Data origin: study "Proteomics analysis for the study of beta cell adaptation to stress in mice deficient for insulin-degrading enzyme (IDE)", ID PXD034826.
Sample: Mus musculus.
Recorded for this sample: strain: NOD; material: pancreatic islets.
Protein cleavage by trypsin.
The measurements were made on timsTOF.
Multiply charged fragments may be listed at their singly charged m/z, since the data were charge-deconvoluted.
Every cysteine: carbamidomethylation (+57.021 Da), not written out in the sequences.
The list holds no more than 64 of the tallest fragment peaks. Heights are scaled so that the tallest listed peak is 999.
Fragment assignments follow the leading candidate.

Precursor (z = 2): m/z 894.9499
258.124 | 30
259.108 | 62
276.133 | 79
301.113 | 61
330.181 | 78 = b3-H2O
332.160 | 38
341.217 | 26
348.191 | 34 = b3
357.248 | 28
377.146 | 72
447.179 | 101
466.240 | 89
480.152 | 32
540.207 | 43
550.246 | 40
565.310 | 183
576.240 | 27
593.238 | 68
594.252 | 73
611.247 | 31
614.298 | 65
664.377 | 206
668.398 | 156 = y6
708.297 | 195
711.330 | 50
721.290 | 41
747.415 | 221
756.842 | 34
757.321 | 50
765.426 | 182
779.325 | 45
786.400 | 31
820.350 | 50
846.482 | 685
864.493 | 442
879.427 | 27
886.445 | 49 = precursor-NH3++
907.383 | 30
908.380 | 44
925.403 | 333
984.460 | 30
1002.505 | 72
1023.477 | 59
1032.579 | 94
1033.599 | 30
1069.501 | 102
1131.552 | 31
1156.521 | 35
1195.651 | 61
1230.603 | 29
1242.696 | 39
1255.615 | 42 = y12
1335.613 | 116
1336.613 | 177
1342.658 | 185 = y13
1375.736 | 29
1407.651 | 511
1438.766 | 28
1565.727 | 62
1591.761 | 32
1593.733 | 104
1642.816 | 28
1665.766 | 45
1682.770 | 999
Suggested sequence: FSLVSGEDTANPPVIDK
ID confidence: 0.90
Modified residues: none; Chemical formula: C79H125N19O28; Matched intensity: 8%; From protein: Intermembrane lipid transfer protein VPS13C (Vps13c, Q8BX70); Location: 1273-1289